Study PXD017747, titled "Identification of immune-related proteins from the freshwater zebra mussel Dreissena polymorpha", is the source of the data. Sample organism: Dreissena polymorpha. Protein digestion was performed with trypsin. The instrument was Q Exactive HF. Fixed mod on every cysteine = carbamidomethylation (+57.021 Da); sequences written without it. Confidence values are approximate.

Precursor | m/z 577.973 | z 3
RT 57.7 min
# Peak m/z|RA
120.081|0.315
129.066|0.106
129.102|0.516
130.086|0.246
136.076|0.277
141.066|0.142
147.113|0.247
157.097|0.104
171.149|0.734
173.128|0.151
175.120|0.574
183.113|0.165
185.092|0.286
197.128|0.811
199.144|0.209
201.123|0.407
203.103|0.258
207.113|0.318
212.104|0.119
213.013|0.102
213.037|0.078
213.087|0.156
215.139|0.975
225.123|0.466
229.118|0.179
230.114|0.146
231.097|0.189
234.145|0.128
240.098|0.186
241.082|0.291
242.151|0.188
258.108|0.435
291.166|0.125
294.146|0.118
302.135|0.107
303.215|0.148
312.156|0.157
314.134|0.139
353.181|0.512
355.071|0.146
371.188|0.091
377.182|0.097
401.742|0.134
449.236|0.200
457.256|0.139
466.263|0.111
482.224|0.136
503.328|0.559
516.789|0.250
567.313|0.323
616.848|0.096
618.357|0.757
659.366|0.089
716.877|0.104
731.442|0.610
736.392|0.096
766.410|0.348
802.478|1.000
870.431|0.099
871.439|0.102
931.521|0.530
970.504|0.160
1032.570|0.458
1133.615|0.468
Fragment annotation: 173.128 -> VT-CO internal | 175.120 -> y1+ | 183.113 -> VT-H2O internal | 185.092 -> TT-H2O internal | 201.123 -> VT internal | 203.103 -> TT internal | 213.087 -> TE-H2O internal | 215.139 -> a2+ | 225.123 -> b2-H2O+ | 229.118 -> EV internal | 230.114 -> QE-CO internal | 231.097 -> TE internal | 240.098 -> QE-H2O internal | 242.151 -> LQ internal | 258.108 -> QE internal | 302.135 -> TEA internal | 303.215 -> y2+ | 353.181 -> b3-H2O+ | 371.188 -> b3+ | 401.742 -> y7++ | 457.256 -> y8-H2O++ | 466.263 -> y8++ | 482.224 -> b4-H2O+ | 503.328 -> y4+ | 516.789 -> y9++ | 567.313 -> y10++ | 616.848 -> y11++ | 618.357 -> y5+ | 731.442 -> y6+ | 736.392 -> y13-H2O++ | 802.478 -> y7+ | 931.521 -> y8+ | 1032.570 -> y9+ | 1133.615 -> y10+
Candidates:
1) ELQEVTTEALDTVKR (prob. 0.95)
Mods: none | Formula: C73H126N20O28 | Theoretical neutral mass: 1730.9050 Da | Share of listed intensity explained: 63% | Bond coverage: 11 of 14 | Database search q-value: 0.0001 | Taxon: Dreissena polymorpha | Stretches of unproven order: E1-Q3, T12-V13